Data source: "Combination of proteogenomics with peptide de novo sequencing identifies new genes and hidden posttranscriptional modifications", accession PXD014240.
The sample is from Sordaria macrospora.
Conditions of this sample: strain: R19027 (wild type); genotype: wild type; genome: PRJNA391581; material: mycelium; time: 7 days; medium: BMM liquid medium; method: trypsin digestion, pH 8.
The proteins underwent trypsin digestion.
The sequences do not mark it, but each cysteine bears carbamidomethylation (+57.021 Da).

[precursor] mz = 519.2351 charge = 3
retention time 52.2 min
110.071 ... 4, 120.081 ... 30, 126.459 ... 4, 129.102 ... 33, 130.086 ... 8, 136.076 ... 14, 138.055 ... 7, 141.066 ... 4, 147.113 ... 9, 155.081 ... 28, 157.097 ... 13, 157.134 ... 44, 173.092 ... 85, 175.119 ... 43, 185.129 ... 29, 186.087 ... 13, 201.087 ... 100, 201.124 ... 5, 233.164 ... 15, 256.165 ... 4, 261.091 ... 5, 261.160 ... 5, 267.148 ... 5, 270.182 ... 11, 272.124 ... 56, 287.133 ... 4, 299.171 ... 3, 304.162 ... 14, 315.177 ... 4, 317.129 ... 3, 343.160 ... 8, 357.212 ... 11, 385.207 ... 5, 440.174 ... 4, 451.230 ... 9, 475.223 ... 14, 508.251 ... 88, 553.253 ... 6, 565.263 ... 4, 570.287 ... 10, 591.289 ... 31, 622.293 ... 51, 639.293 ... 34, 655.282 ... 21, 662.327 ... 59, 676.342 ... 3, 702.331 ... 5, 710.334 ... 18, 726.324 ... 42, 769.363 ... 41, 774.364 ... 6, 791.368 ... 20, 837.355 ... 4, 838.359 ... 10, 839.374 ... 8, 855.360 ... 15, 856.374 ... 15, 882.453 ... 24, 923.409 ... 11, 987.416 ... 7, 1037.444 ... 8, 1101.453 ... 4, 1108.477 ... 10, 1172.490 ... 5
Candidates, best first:
#1 AEAIANMEAM(ox)GFER 98%
Elemental formula: C64H102N18O23S2 | Monoisotopic mass: 1554.6807 Da | Explained intensity: 62% | Cleavages seen: 11 of 13 | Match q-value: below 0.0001 | Measured neutral mass: 1554.683 Da | Residues the ladder does not order: A1-E2, A5-N6
Assigned peaks: 120.081 (imm(F)), 157.134 (internal-AI-CO), 173.092 (a2), 175.119 (y1), 185.129 (internal-AI), 186.087 (internal-AN), 201.087 (b2), 256.165 (internal-AIA), 261.091 (internal-ME), 272.124 (b3), 287.133 (y2-NH3), 299.171 (internal-IAN), 304.162 (y2), 317.129 (internal-ANM), 357.212 (a4), 385.207 (b4), 451.230 (y3), 508.251 (y4), 570.287 (b6), 591.289 (y5-CH4SO), 655.282 (y5), 662.327 (y6-CH4SO), 726.324 (y6), 791.368 (y7-CH4SO), 837.355 (y7-H2O), 855.360 (y7)